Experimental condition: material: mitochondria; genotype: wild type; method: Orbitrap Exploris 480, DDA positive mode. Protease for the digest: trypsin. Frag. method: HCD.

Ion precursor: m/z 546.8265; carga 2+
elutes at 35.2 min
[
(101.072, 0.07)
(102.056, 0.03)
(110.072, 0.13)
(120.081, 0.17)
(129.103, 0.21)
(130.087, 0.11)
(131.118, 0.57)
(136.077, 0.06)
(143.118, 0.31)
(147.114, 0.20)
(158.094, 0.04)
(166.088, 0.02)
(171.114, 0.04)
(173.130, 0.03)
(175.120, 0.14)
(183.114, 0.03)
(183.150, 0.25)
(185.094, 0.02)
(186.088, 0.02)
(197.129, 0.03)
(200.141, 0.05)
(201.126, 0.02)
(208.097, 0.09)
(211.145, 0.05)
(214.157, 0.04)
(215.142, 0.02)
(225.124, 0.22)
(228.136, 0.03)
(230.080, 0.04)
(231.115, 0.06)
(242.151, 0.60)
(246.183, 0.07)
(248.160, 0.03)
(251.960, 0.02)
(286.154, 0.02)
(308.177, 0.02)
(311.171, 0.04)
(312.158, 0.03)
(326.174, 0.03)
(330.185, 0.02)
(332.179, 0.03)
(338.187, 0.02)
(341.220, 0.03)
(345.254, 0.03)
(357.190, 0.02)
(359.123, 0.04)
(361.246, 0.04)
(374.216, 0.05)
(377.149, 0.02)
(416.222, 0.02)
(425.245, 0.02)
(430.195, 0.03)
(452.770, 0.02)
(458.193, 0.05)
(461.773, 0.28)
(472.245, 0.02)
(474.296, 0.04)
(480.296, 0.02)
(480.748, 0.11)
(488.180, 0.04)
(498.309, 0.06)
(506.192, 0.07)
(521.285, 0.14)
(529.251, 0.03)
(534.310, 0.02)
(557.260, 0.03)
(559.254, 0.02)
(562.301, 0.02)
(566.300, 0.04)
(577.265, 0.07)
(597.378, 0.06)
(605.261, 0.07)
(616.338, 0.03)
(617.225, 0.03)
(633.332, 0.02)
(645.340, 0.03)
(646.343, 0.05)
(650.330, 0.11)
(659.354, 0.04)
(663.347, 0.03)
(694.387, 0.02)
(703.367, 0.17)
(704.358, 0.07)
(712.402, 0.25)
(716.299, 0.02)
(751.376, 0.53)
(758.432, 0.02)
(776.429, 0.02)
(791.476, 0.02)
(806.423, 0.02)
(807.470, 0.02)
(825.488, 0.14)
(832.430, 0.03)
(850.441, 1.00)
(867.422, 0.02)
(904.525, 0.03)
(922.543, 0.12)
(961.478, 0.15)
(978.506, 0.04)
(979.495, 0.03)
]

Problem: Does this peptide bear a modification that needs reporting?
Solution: No, there is none to report.

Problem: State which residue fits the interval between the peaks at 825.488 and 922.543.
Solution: The gap equals 97.055 and corresponds to proline (P), which has a residue mass of 97.053.

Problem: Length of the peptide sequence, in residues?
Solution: The peptide is 10 residues long.

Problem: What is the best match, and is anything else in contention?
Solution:
1. GIPIDVHTLK [confident]

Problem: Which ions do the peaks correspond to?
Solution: 110.072 imm H, 129.103 y1-H2O, 130.087 y1-NH3, 143.118 a2, 147.114 y1, 171.114 b2, 326.174 internal-PID, 338.187 internal-VHT, 361.246 y3, 425.245 internal-PIDV, 452.770 y8-H2O 2+, 461.773 y8 2+, 480.296 y4-H2O, 498.309 y4, 562.301 internal-PIDVH, 597.378 y5, 663.347 internal-PIDVHT, 694.387 y6-H2O, 712.402 y6, 807.470 y7-H2O, 825.488 y7, 904.525 y8-H2O, 922.543 y8

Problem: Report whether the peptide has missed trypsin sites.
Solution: Missed sites: 0.

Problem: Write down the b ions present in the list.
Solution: b2.

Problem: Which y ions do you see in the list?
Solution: y1, y3, y4, y5, y6, y7 and y8.

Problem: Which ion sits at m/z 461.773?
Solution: m/z 461.773, ion y8 2+, the last 8 residues (PIDVHTLK), charge 2+.